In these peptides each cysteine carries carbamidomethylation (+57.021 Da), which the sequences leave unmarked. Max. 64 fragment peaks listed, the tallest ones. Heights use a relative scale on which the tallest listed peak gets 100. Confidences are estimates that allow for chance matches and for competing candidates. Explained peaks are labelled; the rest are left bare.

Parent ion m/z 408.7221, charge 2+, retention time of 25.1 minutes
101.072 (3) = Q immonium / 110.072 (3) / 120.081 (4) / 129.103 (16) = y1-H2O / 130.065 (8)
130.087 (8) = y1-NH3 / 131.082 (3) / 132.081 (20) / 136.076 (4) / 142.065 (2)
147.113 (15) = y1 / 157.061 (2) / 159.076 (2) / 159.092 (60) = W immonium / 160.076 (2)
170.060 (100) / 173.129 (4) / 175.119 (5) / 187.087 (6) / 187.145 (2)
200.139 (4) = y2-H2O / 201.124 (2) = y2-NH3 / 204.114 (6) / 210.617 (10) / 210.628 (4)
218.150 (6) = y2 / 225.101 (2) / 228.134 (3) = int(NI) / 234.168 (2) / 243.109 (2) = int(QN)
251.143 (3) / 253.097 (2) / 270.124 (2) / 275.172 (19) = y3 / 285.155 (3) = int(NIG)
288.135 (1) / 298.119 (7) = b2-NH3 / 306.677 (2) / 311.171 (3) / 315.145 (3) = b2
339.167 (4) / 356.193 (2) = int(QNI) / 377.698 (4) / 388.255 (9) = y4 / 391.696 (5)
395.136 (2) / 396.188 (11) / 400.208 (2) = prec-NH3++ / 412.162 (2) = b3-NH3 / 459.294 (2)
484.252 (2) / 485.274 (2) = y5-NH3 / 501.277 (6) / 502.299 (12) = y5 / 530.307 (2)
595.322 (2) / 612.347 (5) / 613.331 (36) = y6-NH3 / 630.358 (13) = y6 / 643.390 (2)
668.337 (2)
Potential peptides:
  WQNIGAK 0.99
Modifications: none
Molecular formula: C37H57N11O10
Explained intensity: 48%
Backbone bonds with an ion: 6 of 6
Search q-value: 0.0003
Residues the ladder does not order: none

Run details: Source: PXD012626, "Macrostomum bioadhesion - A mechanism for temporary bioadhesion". The sample derives from Macrostomum lignano. Experimental condition: strain: DV1; material: tail tissue; extract: deglycosylated. The protein sample was treated with trypsin for digestion. These are HCD spectra acquired on Q Exactive.